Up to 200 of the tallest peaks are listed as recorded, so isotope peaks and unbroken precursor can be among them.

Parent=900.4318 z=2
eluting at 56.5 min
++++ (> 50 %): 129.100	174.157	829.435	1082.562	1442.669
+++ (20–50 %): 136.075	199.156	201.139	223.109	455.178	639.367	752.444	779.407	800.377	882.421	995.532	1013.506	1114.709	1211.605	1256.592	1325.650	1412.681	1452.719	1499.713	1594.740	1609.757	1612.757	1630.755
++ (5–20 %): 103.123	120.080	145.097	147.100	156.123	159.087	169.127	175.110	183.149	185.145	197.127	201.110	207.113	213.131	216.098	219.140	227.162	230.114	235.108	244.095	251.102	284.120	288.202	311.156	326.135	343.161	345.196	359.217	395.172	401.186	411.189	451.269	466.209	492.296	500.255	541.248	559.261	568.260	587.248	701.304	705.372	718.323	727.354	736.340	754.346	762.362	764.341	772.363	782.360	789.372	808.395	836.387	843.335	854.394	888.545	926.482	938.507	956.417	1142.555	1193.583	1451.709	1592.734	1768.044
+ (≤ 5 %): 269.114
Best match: ATQSSNESGGELFGFLR, probability 0.99
Modifications: none
Formula: C77H118N22O28
Mass error: +0.3 ppm
Cleavages seen: 11 of 16
Stretches of unproven order: A1-Q3, G10-E11, G14-F15, L16-R17
Fragment assignments:
- y10, 1082.562
- y9, 995.532
- y14, 1499.713
- y11, 1211.605
- y12, 1325.650
- y13, 1412.681
- y15-H2O, 1609.757
- y5, 639.367
- y6, 752.444
- imm(F), 120.080
- y4, 492.296
- y8, 938.507
- y2, 288.202
- a2, 145.097
- GGE internal, 244.095

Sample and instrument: Digestion protease: trypsin.